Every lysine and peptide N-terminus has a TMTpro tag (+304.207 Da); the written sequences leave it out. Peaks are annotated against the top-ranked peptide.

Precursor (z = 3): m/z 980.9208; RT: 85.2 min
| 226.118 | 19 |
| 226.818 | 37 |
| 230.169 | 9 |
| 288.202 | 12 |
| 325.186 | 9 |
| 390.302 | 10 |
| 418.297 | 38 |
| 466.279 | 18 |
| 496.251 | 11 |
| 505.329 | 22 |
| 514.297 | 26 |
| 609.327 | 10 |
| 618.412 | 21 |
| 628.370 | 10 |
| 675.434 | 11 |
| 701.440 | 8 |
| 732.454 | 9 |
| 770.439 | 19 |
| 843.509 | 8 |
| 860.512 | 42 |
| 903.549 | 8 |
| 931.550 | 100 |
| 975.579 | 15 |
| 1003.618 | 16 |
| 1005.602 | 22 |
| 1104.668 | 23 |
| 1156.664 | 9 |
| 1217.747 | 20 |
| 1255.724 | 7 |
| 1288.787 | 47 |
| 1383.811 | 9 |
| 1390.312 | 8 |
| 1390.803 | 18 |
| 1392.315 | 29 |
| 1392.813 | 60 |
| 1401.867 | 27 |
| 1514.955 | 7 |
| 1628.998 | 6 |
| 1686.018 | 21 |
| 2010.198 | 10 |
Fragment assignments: y2 +LR = 288.202, y4 +PE = 514.297, y6 +GK = 1003.618, y7 +T = 1104.668, y8 +L = 1217.747, y9 +A = 1288.787, y10 +I = 1401.867, y10 2+ = 701.440, y11 +L = 1514.955, y12 +N = 1628.998, y13 +G = 1686.018, y13 2+ = 843.509, y16 +PQV = 2010.198, y16 2+ = 1005.602, b1 +I = 418.297, b2 +S = 505.329, b3 +I = 618.412, b4 +G = 675.434, b5 +G = 732.454, b6 +Q = 860.512, b7 +A = 931.550, b9 +PQ = 1156.664, b10 +V = 1255.724, b22 2+ = 1383.811, a1 = 390.302, a7 = 903.549, internal PQ = 226.118, internal PQV = 325.186, internal PQVGN = 496.251
Candidates:
1. ISIGGQAPQVGNLIALTGKPELR: 99%
Modified residues: only the fixed ones
Chemical formula: C119[13C]14H228N32[15N]4O37
Monoisotopic mass: 2939.7417 Da
Matched intensity: 71%
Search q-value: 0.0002
Source protein: DNA polymerase III subunit epsilon (B9G79_00535, A0A1Z3N3W2)
Position in protein: 166-188
Protein's organism: Bdellovibrio bacteriovorus
Precursor neutral mass: 2939.741 Da
Stretches of unproven order: P8-Q9, G18-K19, P20-E21

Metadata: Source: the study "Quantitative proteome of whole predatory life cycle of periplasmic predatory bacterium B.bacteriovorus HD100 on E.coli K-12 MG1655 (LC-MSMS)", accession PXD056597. Origin (species): Bdellovibrio bacteriovorus HD100. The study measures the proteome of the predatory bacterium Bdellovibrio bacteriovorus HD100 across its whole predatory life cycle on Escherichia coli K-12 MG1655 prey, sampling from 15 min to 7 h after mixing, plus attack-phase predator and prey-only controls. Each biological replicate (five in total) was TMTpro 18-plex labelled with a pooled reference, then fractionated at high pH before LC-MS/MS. Conditions of this sample: strain: HD100 and K-12 MG1655; material: cell pellet; genotype: wild type; medium: Ca/HEPES buffer. Proteins were digested with trypsin. The peptides were measured on Orbitrap Fusion Lumos.